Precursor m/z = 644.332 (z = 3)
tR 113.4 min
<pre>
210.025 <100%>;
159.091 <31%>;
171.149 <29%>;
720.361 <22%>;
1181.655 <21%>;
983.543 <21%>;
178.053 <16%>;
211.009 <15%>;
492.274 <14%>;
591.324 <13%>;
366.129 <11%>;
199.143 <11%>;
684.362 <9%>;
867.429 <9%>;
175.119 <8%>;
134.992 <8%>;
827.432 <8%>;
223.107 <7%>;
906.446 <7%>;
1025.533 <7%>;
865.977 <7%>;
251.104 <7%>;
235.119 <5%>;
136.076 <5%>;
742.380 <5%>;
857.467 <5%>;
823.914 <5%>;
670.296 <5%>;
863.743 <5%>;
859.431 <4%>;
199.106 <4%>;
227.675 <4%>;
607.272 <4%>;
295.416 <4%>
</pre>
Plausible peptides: {"VVSYDWPTPHFDALKR": "90%"}
Calculated monoisotopic mass: 1929.9737 Da
Intensity explained: 40%
Bond coverage: 5 of 15
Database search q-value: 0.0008
Measured neutral mass: 1929.974 Da
Residues the ladder does not order: S3-D5, P7-T8, P9-K15
Marked peaks: 159.091 imm(W) | 171.149 a(2) | 1181.655 y(10) | 983.543 y(8) | 492.274 y(8)(2+) | 591.324 y(10)(2+) | 366.129 internal-SYD | 199.143 b(2) | 684.362 y(11)(2+) | 175.119 y(1) | 136.076 imm(Y)

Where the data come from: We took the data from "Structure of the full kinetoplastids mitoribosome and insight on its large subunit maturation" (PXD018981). Species in the dataset: Leishmania tarentolae and Trypanosoma cruzi cruzi. Enzymatic digestion was performed using trypsin. The data come from Q Exactive.